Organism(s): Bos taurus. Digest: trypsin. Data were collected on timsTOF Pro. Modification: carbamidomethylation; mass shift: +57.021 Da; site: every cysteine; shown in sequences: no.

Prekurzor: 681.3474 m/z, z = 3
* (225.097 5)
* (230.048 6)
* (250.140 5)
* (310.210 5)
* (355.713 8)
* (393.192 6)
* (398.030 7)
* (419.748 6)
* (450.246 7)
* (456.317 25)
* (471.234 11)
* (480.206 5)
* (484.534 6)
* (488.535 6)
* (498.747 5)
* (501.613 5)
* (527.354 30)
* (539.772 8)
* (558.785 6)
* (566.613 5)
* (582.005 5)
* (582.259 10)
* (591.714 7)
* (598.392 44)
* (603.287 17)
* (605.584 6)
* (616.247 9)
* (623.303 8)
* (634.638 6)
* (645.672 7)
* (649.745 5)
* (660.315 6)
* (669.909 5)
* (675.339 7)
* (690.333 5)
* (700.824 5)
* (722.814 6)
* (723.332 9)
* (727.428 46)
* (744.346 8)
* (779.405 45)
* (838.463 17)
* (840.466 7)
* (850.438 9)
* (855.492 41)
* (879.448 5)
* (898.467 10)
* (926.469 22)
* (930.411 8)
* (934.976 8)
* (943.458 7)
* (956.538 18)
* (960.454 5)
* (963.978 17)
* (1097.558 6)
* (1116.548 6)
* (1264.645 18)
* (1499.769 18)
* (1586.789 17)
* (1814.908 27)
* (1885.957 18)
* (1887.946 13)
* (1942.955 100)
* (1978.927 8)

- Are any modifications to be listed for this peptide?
  No modifications to list.

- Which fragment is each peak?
  456.317 y_4
527.354 y_5
598.392 y_6
727.428 y_7
855.492 y_8
956.538 y_9
558.785 y_10++
1499.769 y_13
1586.789 y_14
850.438 y_15++
1814.908 y_16
1885.957 y_17
1942.955 y_18
779.405 b_8
926.469 b_9
355.713 y_7-NH3++
838.463 y_8-NH3
934.976 y_17-NH3++
675.339 precursor-H2O+++
225.097 internal-SH
310.210 internal-PVI
471.234 internal-SHVF

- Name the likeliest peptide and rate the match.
  VGADLSHVFCTQEAAPVIK (0.99)